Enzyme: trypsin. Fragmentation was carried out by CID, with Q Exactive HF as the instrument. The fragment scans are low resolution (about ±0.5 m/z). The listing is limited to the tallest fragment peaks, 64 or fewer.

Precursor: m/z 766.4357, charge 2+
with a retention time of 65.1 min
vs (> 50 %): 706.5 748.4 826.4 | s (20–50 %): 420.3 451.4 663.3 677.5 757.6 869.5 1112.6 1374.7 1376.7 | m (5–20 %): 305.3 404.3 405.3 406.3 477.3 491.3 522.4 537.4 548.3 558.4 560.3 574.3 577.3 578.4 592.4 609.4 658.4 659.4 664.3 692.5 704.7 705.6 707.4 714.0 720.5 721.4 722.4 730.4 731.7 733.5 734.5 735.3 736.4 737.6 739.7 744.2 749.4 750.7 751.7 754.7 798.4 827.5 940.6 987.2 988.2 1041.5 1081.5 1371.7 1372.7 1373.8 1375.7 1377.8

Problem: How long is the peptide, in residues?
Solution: 9 residues.

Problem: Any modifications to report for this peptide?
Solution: Yes. Present: a TMTpro tag on the N-terminus and a TMTpro tag on K9.

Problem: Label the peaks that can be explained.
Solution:
mz,ion
451.4,y1 +K[TMTpro]
522.4,y2 +A
609.4,y3 +S
706.5,y4 +P
869.5,y5 +Y
940.6,y6 +A
1041.5,y7 +T
1112.6,y8 +A
420.3,b1 +[TMTpro]-D
491.3,b2 +A
663.3,b4 +TA
826.4,b5 +Y
1081.5,b8 +PSA
574.3,b3-H2O
798.4,a5
592.4,b3 or y3-NH3
757.6,p-H2O 2+
664.3,b4 isotope
707.4,y4 isotope
827.5,b5 isotope

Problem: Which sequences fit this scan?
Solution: [TMTpro]-DATAYPSAK[TMTpro] 99%